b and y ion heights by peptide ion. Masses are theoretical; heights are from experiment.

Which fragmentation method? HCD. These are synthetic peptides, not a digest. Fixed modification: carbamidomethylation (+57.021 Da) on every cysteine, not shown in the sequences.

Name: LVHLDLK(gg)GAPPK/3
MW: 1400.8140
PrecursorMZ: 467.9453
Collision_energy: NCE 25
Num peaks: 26
147.113 8 y1
171.113 4 y3^2
213.160 10 b2
244.166 15 y2
341.218 100 y3
350.219 14 b3
356.211 15 y6^2
412.255 10 y4
412.753 18 y7^2
463.303 8 b4
467.279 38 b7^2
469.277 95 y5
495.790 4 b8^2
526.809 4 y9^2
531.309 16 b9^2
578.330 38 b5
579.835 7 b10^2
595.338 49 y10^2
628.362 4 b11^2
691.414 28 b6
711.415 5 y6
824.499 1 y7
933.552 1 b7
939.526 3 y8
1052.610 1 y9
1061.610 2 b9

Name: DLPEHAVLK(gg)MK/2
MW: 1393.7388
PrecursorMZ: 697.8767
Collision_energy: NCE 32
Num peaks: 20
147.113 11 y1
229.118 6 b2
278.153 12 y2
470.773 47 y7^2
520.291 12 y3
535.295 7 y8^2
583.821 100 y9^2
592.273 5 b5
633.375 21 y4
640.363 15 y10^2
663.310 9 b6
732.444 24 y5
762.378 8 b7
803.481 39 y6
875.462 7 b8
940.540 25 y7
1069.582 9 y8
1117.600 4 b9
1166.635 18 y9
1248.641 2 b10

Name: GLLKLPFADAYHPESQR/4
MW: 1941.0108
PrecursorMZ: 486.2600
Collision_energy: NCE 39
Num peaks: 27
171.113 6 b2
175.119 8 y1
284.197 5 b3
303.178 2 y2
308.656 6 y5^2
311.718 3 b6^2
377.186 14 y6^2
390.210 12 y3
412.292 6 b4
458.717 2 y7^2
473.221 2 y12^3
494.236 5 y8^2
519.252 6 y4
525.376 27 b5
551.749 8 y9^2
587.268 10 y10^2
616.305 100 y5
622.429 6 b6
660.802 5 y11^2
709.328 7 y12^2
753.364 21 y6
769.497 4 b7
916.427 8 y7
987.464 5 y8
1102.491 4 y9
1173.528 5 y10
1320.597 2 y11

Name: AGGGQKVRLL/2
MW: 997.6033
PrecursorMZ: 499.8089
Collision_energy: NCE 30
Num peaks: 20
129.066 11 b2
132.102 4 y1
186.087 9 b3
243.109 12 b4
245.186 7 y2
314.729 2 y5^2
371.167 10 b5
377.720 38 b8^2
401.287 33 y3
407.269 15 y7^2
434.262 24 b9^2
435.780 63 y8^2
464.290 100 y9^2
598.331 13 b7
628.450 43 y5
754.432 4 b8
756.509 10 y6
813.531 5 y7
870.552 10 y8
927.573 7 y9

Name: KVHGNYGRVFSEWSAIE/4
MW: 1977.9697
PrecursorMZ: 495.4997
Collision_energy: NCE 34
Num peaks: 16
148.060 100 y1
228.171 2 b2
261.145 21 y2
365.230 6 b3
415.888 1 b11^3
456.744 2 b8^2
458.902 2 b12^3
536.294 1 b5
579.812 6 b10^2
623.328 8 b11^2
687.849 37 b12^2
699.357 2 b6
722.349 6 y12^2
780.889 13 b13^2
824.405 20 b14^2
859.924 10 b15^2

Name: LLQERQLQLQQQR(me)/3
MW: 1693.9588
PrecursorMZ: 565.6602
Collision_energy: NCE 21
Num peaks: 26
227.175 19 b2
287.159 2 y4^2
317.193 4 y2
343.701 5 y5^2
355.234 4 b3
384.722 2 b6^2
407.730 3 y6^2
441.264 7 b7^2
445.252 11 y3
484.277 4 b4
505.293 24 b8^2
528.301 2 y8^2
561.835 10 b9^2
573.310 16 y4
606.352 6 y9^2
625.864 6 b10^2
670.873 21 y10^2
686.394 19 y5
689.894 2 b11^2
734.903 100 y11^2
768.436 3 b6
791.445 13 y12^2
814.453 8 y6
881.520 4 b7
1009.579 5 b8
1122.663 1 b9

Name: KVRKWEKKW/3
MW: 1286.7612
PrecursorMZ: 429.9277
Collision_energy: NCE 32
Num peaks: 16
205.097 40 y1
333.192 28 y2
384.272 15 b3
388.708 4 y5^2
414.248 16 b6^2
461.287 18 y3
478.295 87 b7^2
512.367 12 b4
530.806 18 y7^2
542.343 46 b8^2
580.340 100 y8^2
590.330 10 y4
698.446 4 b5
776.409 4 y5
827.489 71 b6
955.584 34 b7

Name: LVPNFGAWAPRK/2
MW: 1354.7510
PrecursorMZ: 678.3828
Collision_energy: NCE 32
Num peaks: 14
147.113 2 y1
213.160 7 b2
400.267 12 y3
466.759 3 y8^2
471.304 14 y4
523.780 7 y9^2
572.307 100 y10^2
621.841 3 y11^2
657.383 24 y5
728.420 10 y6
785.442 33 y7
932.510 32 y8
1046.553 17 y9
1143.606 38 y10

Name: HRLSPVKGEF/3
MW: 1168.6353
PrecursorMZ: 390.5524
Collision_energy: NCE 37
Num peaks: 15
147.587 32 b2^2
166.086 100 y1
204.129 6 b3^2
247.645 38 b4^2
294.167 45 b2
296.172 33 b5^2
345.706 15 b6^2
407.251 7 b3
438.264 20 b8^2
480.245 25 y4
494.283 61 b4
579.314 4 y5
591.336 5 b5
676.366 5 y6
690.405 46 b6